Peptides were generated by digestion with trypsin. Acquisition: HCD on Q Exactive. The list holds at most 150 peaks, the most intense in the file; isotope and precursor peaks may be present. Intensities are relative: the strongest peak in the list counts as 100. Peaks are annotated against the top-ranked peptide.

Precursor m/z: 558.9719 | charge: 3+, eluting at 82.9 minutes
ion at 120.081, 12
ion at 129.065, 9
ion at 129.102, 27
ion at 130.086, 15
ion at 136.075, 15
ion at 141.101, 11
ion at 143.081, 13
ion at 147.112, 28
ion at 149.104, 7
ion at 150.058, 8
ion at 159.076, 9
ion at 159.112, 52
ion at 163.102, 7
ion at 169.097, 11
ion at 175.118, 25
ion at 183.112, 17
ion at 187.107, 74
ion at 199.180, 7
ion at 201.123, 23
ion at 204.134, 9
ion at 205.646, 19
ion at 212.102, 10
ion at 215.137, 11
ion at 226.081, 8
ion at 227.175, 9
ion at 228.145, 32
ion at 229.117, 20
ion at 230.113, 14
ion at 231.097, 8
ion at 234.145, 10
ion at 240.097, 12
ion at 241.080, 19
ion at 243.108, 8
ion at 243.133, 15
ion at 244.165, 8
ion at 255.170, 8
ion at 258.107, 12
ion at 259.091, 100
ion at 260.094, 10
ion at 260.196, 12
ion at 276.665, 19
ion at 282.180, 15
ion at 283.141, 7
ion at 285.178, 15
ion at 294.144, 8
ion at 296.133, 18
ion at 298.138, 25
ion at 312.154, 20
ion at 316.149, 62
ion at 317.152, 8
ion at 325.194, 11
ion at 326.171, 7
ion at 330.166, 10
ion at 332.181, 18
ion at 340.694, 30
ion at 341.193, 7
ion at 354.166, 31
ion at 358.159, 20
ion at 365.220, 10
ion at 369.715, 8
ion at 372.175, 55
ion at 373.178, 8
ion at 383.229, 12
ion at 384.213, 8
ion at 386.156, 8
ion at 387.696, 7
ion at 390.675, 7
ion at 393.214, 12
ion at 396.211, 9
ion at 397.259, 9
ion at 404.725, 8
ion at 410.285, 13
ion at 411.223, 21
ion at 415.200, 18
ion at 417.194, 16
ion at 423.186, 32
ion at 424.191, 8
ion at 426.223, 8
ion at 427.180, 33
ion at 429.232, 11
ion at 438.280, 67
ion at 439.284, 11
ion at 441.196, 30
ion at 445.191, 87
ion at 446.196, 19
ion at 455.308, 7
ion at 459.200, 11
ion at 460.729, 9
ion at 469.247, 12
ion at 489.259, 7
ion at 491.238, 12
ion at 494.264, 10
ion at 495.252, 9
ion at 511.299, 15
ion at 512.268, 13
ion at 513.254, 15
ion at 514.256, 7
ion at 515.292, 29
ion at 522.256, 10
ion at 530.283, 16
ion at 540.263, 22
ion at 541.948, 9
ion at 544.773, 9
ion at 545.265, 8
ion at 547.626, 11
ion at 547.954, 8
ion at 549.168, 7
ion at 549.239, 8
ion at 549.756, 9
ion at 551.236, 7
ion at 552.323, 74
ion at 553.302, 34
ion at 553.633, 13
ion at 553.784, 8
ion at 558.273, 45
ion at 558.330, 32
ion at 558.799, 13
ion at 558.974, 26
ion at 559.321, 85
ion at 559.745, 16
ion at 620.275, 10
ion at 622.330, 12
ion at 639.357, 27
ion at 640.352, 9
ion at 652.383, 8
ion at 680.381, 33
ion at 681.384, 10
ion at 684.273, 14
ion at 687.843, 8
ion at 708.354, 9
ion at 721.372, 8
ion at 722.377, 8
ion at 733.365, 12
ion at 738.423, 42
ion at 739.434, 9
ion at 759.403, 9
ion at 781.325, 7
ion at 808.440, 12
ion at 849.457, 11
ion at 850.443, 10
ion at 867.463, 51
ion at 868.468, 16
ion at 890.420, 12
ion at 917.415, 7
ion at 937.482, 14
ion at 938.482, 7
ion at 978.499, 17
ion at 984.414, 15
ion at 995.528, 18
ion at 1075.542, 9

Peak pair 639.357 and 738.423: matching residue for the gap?
Peak-to-peak difference 99.066; matches valine (V), residue mass 99.068.

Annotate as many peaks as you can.
147.112 = y1 +K, 260.196 = y2 +I, 397.259 = y3 +H, 511.299 = y4 +N, 639.357 = y5 +Q, 738.423 = y6 +V, 369.715 = y6(2+), 867.463 = y7 +E, 995.528 = y8 +Q, 228.145 = b2 +RA, 325.194 = b3 +P, 163.102 = b3(2+), 438.280 = b4 +L, 552.323 = b5 +N, 276.665 = b5(2+), 680.381 = b6 +Q, 340.694 = b6(2+), 808.440 = b7 +Q, 404.725 = b7(2+), 937.482 = b8 +E, 469.247 = b8(2+), 708.354 = b12(2+), 129.102 = y1-18, 130.086 = y1-17, 494.264 = y4-17, 622.330 = y5-17, 849.457 = y7-18, 850.443 = y7-17, 978.499 = y8-17, 489.259 = y8-18(2+), 553.784 = y9-17(2+), 332.181 = b6-17(2+), 396.211 = b7-17(2+), 460.729 = b8-17(2+), 410.285 = a4, 652.383 = a6, 553.302 = parent-17(3+), 558.974 = parent(3+), 282.180 = internal APL, 341.193 = b6(2+)+i, 439.284 = b4+i, 553.633 = parent-17(3+)+i, 681.384 = b6+i, 868.468 = y7+i, 938.482 = b8+i

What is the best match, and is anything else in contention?
RAPLNQQEVQNHIK
How sure: 0.99
Also possible: none

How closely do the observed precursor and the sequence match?
Computed m/z 558.9727, giving -1.4 ppm error.

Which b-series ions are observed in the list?
b2, b3, b4, b5, b6, b7, b8 and b12.

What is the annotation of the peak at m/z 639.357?
m/z 639.357 is assigned as y5, that is, the last 5 residues (QNHIK), charge 1+.

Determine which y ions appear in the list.
y1, y2, y3, y4, y5, y6, y7 and y8.